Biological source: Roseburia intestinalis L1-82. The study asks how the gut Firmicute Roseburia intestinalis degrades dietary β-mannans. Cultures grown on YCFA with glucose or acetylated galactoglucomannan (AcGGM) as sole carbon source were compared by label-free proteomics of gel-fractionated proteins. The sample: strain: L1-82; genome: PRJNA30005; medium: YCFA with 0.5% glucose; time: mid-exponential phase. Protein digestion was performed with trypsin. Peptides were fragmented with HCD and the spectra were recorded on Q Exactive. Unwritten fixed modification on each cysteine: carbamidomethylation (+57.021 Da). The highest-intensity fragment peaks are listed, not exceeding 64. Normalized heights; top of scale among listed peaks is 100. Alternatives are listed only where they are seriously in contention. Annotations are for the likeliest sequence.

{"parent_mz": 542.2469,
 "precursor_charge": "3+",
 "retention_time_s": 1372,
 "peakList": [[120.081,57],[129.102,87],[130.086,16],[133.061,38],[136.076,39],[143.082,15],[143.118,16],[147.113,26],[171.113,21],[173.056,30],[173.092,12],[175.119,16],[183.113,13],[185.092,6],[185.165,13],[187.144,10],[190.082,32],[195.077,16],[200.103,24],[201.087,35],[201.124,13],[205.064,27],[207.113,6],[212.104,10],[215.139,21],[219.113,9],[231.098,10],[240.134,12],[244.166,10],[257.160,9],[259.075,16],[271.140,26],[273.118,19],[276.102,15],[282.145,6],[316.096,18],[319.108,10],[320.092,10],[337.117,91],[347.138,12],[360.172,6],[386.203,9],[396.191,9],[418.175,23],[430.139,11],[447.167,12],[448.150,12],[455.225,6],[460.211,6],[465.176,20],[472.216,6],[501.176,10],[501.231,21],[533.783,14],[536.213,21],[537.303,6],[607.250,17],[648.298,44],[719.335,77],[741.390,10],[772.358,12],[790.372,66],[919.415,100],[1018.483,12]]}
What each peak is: 120.081 [b2-H2O++], 133.061 [y1], 143.082 [AA internal], 143.118 [VA-CO internal], 171.113 [VA internal], 173.056 [y2-NH3], 173.092 [AE-CO internal], 185.092 [b3-NH3++], 190.082 [y2], 200.103 [AQ internal], 201.087 [AE internal], 205.064 [M[Oxidation]G internal], 219.113 [FA internal], 240.134 [b2-NH3], 257.160 [b2], 271.140 [AAQ internal], 273.118 [y3-CH4SO], 276.102 [QM[Oxidation] internal], 319.108 [y3-H2O], 320.092 [y3-NH3], 337.117 [y3], 347.138 [AQM[Oxidation] internal], 360.172 [b6++], 386.203 [b3], 418.175 [AAQM[Oxidation] internal], 447.167 [y4-H2O], 448.150 [y4-NH3], 460.211 [b8++], 465.176 [y4], 472.216 [y5-CH4SO], 501.231 [b4], 536.213 [y5], 607.250 [y6], 648.298 [b5], 719.335 [b6], 772.358 [b7-H2O], 790.372 [b7], 919.415 [b8], 1018.483 [b9]
Candidates, best first:
1. KQEDFAAEVAAQM[Oxidation]GN | high
Modified residues: oxidation on M13
Molecular formula: C67H105N19O26S
Theoretical neutral mass: 1623.7199 Da
Cleavages seen: 13 of 14
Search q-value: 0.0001
From protein: Elongation factor Ts (tsf, C7GBS4)
Location: 297-311